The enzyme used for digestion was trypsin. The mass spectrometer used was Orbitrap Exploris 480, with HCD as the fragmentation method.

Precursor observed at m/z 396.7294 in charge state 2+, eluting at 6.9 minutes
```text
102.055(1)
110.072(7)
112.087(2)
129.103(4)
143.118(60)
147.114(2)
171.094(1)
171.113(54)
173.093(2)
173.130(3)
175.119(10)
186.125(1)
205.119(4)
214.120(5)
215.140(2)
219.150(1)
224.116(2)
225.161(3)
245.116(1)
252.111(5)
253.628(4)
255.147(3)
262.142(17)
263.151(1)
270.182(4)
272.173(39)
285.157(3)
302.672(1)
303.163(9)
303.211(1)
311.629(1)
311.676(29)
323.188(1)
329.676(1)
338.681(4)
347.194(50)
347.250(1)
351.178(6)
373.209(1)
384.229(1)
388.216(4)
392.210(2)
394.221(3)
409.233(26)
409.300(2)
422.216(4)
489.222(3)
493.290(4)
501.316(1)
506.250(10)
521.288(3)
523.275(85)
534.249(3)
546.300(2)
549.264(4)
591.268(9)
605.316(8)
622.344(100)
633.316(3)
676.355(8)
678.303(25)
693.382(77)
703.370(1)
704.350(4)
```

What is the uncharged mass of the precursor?
By the relation M = (m/z − 1.00728) × 2, M is 791.444 Da.

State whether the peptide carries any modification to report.
The answer is no.

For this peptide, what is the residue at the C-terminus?
Arginine (R)

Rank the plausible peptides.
{"VAVNHPR": "99%"}

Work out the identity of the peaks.
Imm-H	110.072
Imm-R-NH3	112.087
a(2)	143.118
b(2)	171.113
y(1)	175.119
int(VN-CO)	186.125
int(VN)	214.120
int(NH-CO)	224.116
int(NH)	252.111
y(4)-NH3++	253.628
y(2)-NH3	255.147
y(4)++	262.142
b(3)	270.182
y(2)	272.173
int(AVN)	285.157
y(5)-NH3++	303.163
y(5)++	311.676
y(6)-NH3++	338.681
y(6)++	347.194
int(VNH)	351.178
b(4)	384.229
parent-NH3++	388.216
y(3)-NH3	392.210
y(3)	409.233
int(AVNH)	422.216
a(5)	493.290
y(4)-NH3	506.250
b(5)	521.288
y(4)	523.275
y(5)-NH3	605.316
y(5)	622.344
y(6)-NH3	676.355
y(6)	693.382

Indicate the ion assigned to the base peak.
m/z 622.344 = y(5); the last 5 residues (VNHPR), charge 1+.